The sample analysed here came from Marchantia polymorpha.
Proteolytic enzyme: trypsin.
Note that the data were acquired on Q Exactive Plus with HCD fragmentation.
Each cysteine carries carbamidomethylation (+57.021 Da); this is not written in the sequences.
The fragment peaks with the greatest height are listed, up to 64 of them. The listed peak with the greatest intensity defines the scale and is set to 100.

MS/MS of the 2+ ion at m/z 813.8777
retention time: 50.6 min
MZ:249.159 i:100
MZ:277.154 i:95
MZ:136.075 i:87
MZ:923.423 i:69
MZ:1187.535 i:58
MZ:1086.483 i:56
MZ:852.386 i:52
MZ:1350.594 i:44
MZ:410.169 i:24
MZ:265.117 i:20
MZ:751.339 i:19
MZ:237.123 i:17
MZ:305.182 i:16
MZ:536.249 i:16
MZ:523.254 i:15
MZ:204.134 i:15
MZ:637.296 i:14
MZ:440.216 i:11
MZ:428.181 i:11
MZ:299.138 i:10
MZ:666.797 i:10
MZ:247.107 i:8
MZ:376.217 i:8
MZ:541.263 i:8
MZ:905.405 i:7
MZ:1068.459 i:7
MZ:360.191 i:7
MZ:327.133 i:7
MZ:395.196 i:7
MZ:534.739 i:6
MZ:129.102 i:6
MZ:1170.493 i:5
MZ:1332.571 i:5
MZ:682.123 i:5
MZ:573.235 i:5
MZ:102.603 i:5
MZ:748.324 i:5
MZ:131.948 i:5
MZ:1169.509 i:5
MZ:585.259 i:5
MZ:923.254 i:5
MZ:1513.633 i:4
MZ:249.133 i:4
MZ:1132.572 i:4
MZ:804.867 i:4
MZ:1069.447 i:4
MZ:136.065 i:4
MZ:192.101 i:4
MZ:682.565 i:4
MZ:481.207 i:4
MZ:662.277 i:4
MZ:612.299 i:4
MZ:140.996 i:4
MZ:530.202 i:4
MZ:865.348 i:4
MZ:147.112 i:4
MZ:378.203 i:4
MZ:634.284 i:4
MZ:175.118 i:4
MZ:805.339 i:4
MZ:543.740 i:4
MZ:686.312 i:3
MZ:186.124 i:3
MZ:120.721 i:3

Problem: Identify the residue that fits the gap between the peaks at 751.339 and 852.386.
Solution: For a gap of 101.047, the match is threonine (T), with residue mass 101.048.

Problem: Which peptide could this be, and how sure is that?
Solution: {"IYYTYATNTCATGK": "firm"}

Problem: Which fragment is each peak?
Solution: 147.11 y1+, 204.13 y2+, 305.18 y3+, 376.22 y4+, 536.25 y5+, 637.30 y6+, 751.34 y7+, 852.39 y8+, 923.42 y9+, 1086.48 y10+, 1187.54 y11+, 1350.59 y12+, 277.15 b2+, 440.22 b3+, 541.26 b4+, 129.10 y1-H2O+, 186.12 y2-H2O+, 905.41 y9-H2O+, 534.74 y10-H2O++, 585.26 y11-H2O++, 666.80 y12-H2O++, 748.32 y13-H2O++, 523.25 b4-H2O+, 686.31 b5-H2O+, 249.16 a2+, 804.87 parent-H2O++, 237.12 internal-YT-CO, 247.11 internal-YT-H2O, 265.12 internal-YT, 299.14 internal-YY-CO, 327.13 internal-YY, 410.17 internal-YYT-H2O, 428.18 internal-YYT, 136.08 imm(Y)

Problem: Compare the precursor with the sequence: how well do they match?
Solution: The calculated m/z equals 813.8771; accordingly, the error equals +0.8 ppm.